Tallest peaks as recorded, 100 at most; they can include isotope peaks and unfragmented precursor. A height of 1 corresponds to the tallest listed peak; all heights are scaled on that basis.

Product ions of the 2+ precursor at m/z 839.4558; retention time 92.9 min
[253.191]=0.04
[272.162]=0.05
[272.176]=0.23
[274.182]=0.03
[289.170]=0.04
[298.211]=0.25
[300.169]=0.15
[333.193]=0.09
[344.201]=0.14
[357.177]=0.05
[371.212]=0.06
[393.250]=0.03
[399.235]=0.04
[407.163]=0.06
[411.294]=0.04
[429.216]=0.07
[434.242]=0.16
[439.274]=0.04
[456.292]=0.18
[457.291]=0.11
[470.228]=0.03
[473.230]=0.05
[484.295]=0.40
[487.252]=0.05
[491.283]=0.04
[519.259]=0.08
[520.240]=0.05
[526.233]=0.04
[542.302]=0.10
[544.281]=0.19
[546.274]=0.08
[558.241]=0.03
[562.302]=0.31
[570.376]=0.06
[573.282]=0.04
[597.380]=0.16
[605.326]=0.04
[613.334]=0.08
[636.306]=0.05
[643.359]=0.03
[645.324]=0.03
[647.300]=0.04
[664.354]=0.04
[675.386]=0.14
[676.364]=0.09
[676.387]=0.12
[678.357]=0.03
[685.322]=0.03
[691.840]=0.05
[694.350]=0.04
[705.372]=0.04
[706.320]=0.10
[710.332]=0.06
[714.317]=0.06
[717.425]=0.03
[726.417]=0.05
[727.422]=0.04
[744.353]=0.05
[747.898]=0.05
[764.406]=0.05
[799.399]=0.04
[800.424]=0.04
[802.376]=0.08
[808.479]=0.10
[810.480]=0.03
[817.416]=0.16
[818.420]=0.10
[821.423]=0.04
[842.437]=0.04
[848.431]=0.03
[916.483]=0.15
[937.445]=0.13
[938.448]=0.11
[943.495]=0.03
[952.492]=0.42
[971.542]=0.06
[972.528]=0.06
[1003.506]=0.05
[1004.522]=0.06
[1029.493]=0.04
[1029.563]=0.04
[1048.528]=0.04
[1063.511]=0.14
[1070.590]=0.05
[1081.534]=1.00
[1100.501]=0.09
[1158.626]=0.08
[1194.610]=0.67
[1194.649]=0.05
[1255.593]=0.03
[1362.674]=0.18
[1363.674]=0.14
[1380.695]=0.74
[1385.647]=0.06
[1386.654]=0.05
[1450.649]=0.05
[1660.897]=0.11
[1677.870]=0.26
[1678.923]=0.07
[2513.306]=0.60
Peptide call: AIIWLENYLQTWK
Conf.: near certain, 99%
Mods: none; Molecular formula: C82H120N18O20; Precursor mass error: +2.6 ppm; Matched intensity: 54%; Backbone bonds with an ion: 8 of 12; Neutral mass: 1676.897 Da; Stretches of unproven order: A1-I3, N7-Y8, W12-K13
Explained peaks:
272.176,IW-CO internal
298.211,b3
300.169,IW internal
333.193,y2
357.177,LEN internal
429.216,WLE internal
434.242,y3
484.295,b4
519.259,NYLQ internal
520.240,LENY internal
542.302,IWLE internal
544.281,y4-H2O
562.302,y4
597.380,b5
675.386,y5
676.387,y5 13C
726.417,b6
727.422,b6 13C
821.423,y6-NH3
952.492,y7
1003.506,b8
1063.511,y8-H2O
1081.534,y8
1194.610,y9
1362.674,y10-H2O
1363.674,y10-H2O 13C
1380.695,y10

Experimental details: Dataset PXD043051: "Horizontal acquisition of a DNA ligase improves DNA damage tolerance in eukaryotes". organism=Adineta vaga. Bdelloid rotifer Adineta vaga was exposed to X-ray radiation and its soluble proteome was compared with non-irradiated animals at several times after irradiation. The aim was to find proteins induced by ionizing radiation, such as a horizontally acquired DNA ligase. The sample was digested using trypsin. Measurements were performed with timsTOF Pro as the instrument.